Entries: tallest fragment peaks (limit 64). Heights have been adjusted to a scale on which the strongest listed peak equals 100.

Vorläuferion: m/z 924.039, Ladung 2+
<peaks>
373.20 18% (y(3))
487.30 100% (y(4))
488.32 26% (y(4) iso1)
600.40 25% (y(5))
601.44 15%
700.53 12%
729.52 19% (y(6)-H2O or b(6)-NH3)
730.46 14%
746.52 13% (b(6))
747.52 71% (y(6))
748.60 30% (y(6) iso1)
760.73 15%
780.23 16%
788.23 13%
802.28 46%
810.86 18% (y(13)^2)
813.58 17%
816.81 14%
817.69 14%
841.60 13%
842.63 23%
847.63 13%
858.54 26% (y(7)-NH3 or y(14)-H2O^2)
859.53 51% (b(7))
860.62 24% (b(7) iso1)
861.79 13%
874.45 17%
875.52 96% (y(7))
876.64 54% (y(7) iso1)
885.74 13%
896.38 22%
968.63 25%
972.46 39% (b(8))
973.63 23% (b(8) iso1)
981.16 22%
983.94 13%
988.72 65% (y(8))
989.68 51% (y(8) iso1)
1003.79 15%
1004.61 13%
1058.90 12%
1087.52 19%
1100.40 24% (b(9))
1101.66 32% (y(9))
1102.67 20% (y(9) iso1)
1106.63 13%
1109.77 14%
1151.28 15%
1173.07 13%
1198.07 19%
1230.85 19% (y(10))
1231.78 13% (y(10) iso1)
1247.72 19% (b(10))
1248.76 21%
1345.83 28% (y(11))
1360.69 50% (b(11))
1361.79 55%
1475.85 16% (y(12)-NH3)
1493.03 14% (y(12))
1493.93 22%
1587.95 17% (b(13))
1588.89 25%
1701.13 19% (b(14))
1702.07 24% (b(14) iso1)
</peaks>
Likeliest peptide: LIQFS[Formyl]EILQFLNILK (probable)
Mods: formylation on S5
Monoisotopic mass: 1846.0604 Da
Explained intensity: 63%
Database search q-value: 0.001
Order taken from the database: none

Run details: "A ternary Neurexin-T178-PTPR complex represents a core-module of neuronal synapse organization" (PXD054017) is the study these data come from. Species listed for the study: Mus musculus and Rattus norvegicus. Experimental condition: material: brain membrane fraction; treatment: affinity purification with anti-NRX1-3; method: Orbitrap Elite, CID top10. Protein digestion was performed with trypsin. Fragmentation mode: CID. Low-resolution MS/MS; allow 0.5 m/z on fragment masses.